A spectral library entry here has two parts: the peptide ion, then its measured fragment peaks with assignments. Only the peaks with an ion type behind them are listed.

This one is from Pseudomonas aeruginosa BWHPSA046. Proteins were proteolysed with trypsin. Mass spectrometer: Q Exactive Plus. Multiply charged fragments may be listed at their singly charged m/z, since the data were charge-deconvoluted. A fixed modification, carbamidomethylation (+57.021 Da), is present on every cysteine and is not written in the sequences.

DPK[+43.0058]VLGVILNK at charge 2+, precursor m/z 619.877
86.097|100 L/I immonium
87.056|5 N immonium
129.102|18 y1-18
147.113|8 y1
185.092|9 a2
213.087|6 b2
261.156|16 y2
270.182|5 int VLG
367.161|16 b3-17
374.239|11 y3
384.187|24 b3
466.230|7 b4-17
483.253|9 b4
487.325|8 y4
562.362|7 y10^2
643.414|27 y6
752.429|4 b7
756.499|38 y7
855.568|24 y8
Est. probability: 90%

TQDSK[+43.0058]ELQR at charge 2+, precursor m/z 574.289
84.045|20 E-18 immonium
86.097|9 L/I immonium
88.040|4 D immonium
101.071|19 Q immonium
175.119|44 y1
202.119|11 a2
212.103|17 b2-18
213.087|4 b2-17
230.113|83 b2
303.177|16 y2
328.114|7 b3-17
331.124|3 int QDS
345.140|20 b3
414.164|4 b4-18
416.261|31 y3
514.758|7 y8-18^2
545.305|56 y4
716.402|11 y5
786.405|29 y6-17
803.432|42 y6
901.439|100 y7-17
918.460|99 y7
Est. probability: 90%

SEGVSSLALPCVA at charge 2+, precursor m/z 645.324
189.087|16 a2
189.124|9 y2
217.083|14 b2
274.103|14 b3
345.177|15 a4
357.159|31 int PCV
373.173|7 b4
446.206|100 y4
559.293|16 y5
713.349|22 b8-18
731.356|10 b8
Est. probability: 99%